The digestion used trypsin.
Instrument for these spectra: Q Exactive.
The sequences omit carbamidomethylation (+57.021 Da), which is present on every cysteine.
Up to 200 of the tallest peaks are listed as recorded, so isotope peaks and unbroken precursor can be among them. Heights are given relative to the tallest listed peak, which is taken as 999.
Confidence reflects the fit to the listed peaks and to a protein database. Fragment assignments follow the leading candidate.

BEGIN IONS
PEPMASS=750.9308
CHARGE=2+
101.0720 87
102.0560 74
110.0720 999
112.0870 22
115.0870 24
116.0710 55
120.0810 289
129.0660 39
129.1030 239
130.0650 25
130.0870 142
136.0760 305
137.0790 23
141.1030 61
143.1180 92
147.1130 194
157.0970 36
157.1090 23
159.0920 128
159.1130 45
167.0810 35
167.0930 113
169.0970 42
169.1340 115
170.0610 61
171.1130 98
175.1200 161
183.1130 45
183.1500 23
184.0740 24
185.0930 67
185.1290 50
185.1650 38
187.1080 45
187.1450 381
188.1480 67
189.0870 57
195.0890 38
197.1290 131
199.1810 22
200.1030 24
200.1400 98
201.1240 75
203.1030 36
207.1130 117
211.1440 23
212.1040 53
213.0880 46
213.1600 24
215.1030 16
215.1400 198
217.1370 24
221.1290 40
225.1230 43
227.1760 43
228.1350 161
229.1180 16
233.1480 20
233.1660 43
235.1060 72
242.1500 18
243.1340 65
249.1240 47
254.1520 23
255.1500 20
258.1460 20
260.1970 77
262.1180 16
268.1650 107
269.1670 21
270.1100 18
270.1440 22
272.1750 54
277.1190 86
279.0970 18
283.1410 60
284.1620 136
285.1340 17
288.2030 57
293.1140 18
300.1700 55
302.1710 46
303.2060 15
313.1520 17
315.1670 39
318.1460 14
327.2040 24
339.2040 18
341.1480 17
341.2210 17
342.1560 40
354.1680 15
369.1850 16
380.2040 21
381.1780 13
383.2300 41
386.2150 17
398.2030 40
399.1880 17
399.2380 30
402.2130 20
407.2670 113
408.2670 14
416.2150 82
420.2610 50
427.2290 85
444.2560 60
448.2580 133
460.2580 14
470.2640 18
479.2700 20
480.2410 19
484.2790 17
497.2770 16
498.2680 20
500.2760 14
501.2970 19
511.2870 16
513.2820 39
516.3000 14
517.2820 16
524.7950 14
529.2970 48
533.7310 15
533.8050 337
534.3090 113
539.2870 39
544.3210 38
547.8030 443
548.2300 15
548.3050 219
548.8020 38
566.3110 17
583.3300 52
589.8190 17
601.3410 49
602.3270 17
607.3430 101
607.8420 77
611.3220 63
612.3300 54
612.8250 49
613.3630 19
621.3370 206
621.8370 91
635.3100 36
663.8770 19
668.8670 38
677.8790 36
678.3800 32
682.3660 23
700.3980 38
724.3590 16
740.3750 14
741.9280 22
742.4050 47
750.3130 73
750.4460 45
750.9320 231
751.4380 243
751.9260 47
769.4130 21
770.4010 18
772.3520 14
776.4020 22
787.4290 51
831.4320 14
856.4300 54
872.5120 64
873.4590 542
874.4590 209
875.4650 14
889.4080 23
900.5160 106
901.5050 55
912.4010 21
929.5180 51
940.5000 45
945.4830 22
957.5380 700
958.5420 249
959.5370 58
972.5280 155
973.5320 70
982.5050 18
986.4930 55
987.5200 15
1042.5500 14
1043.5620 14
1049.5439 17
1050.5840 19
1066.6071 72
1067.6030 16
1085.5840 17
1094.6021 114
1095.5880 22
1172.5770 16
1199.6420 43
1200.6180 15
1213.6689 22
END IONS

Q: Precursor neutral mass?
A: A neutral mass of 1499.847 Da follows from (m/z − 1.00728) × 2.

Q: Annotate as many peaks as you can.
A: 102.0560 E immonium, 110.0720 H immonium, 112.0870 R-NH3 immonium, 120.0810 F immonium, 129.1030 y1-H2O, 130.0870 y1-NH3, 147.1130 y1, 258.1460 int. SLG, 260.1970 y2, 284.1620 int. TLS-H2O, 302.1710 int. TLS, 342.1560 int. GHF, 399.2380 b3, 407.2670 y3, 408.2670 y3 iso1, 470.2640 b9-H2O++, 479.2700 b9++, 500.2760 b4, 501.2970 y9++, 539.2870 b10-NH3++, 544.3210 y4, 547.8030 b10++, 548.3050 b10++ iso1, 548.8020 b10++ iso2, 601.3410 y5, 613.3630 b5, 621.3370 b11++, 621.8370 b11++ iso1, 663.8770 y12-H2O++, 668.8670 b12-H2O++, 677.8790 b12++, 678.3800 b12++ iso1, 700.3980 b6, 741.9280 precursor-H2O++, 750.9320 precursor++, 751.4380 precursor++ iso1, 769.4130 b7-H2O, 770.4010 b7-NH3, 787.4290 b7, 900.5160 b8, 940.5000 b9-NH3, 957.5380 b9, 958.5420 b9 iso1, 959.5370 b9 iso2, 1066.6071 a10, 1067.6030 a10 iso1, 1094.6021 b10, 1213.6689 y11-H2O

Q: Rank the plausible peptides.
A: RLETLSSLGHFLK 99%

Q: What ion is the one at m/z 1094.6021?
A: m/z 1094.6021: b10, the first 10 residues (RLETLSSLGH), charge 1+.

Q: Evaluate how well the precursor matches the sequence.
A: The mass error is +0.7 ppm, as the calculated m/z is 750.9303.